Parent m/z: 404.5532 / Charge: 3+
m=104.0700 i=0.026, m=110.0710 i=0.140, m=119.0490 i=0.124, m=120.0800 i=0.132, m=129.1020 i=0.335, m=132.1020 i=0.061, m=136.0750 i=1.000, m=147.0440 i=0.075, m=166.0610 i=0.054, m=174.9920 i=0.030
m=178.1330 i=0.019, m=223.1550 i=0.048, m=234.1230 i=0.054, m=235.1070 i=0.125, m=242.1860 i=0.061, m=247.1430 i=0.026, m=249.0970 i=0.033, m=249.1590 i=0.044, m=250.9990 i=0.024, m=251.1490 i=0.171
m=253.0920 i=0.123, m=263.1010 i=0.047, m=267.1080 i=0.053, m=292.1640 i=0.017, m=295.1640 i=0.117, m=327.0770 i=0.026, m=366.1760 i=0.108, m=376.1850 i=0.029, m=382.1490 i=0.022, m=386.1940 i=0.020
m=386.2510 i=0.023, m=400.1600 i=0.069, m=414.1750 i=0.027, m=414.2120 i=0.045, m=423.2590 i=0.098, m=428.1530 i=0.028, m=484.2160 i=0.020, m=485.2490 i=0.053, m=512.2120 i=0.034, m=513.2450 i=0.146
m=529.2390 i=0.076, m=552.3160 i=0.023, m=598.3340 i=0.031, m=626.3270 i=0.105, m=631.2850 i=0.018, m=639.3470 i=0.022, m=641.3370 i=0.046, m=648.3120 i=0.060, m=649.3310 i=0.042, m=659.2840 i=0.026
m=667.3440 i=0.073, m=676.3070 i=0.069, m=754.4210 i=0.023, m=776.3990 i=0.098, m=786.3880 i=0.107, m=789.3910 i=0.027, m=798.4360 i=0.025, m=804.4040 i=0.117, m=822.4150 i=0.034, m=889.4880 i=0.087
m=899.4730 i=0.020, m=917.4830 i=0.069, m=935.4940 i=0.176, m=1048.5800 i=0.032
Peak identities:
m/z 110.0710: imm. H
m/z 120.0800: imm. F
m/z 132.1020: y1
m/z 136.0750: imm. Y
m/z 223.1550: internal LH-28
m/z 235.1070: internal DF-28
m/z 242.1860: internal LK
m/z 249.1590: a2
m/z 251.1490: internal LH
m/z 253.0920: internal HD
m/z 263.1010: internal DF
m/z 292.1640: internal KY
m/z 295.1640: y2
m/z 366.1760: internal LHD
m/z 376.1850: internal DFL
m/z 386.1940: b6-18(2+)
m/z 400.1600: internal HDF
m/z 414.2120: b3
m/z 423.2590: y3
m/z 513.2450: internal LHDF
m/z 529.2390: b4
m/z 552.3160: internal FLKY
m/z 648.3120: a5
m/z 676.3070: b5
m/z 789.3910: b6
m/z 798.4360: y6
m/z 889.4880: a7
m/z 899.4730: b7-18
m/z 917.4830: b7
m/z 935.4940: y7
m/z 1048.5800: y8
Ranking:
  YLHDFLKYL - secure, 99%
Calculated monoisotopic mass: 1210.6386 Da
Precursor error: -0.7 ppm
Backbone bonds with an ion: 8 of 8
Order taken from the database: none

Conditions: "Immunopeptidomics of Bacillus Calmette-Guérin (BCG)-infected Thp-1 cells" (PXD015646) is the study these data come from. Recorded for this sample: organism: Homo sapiens infected with Mycobacterium bovis BCG; strain: THP-1; material: macrophage-like cells (PMA-differentiated); treatment: infection with BCG-GFP; extract: HLA class I-bound peptides (W6/32 immunoprecipitation); fraction: pooled even HPLC fractions. The analysis was done without digesting the sample with a protease. These spectra were measured on Orbitrap Fusion Lumos.